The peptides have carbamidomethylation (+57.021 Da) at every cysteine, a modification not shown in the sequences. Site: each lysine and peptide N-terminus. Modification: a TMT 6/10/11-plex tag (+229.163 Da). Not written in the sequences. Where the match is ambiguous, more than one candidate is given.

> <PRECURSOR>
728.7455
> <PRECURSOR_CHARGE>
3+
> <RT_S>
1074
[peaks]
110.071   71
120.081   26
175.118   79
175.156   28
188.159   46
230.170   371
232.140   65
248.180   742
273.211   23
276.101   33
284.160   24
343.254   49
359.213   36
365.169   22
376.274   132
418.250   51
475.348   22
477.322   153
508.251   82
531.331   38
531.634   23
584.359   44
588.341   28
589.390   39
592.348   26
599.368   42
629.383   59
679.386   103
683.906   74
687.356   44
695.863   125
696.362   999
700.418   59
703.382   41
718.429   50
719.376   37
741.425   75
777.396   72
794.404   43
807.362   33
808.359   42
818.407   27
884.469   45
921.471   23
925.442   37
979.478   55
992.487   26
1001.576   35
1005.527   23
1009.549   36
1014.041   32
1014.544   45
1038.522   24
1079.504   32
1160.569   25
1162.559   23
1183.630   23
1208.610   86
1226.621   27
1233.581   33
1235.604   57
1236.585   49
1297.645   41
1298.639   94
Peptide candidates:
* ISGTN(deam)DKPGGPHYILR - 0.40
Peak annotations: 175.118 -> y1 | 1009.549 -> y9 | 683.906 -> y10 2+ | 741.425 -> y11 2+ | 921.471 -> y15 2+ | 343.254 -> b1 | 703.382 -> b5 | 818.407 -> b6 | 588.341 -> b7 2+ | 110.071 -> immonium H | 230.170 -> whole tag

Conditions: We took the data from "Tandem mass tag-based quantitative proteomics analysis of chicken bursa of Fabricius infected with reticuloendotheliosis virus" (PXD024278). Sample origin: Gallus gallus. Recorded for this sample: strain: specific-pathogen-free chicken; material: bursa of Fabricius; fraction: 5. Digestion of the proteins employed trypsin. Spectra were recorded on Q Exactive Plus using HCD fragmentation.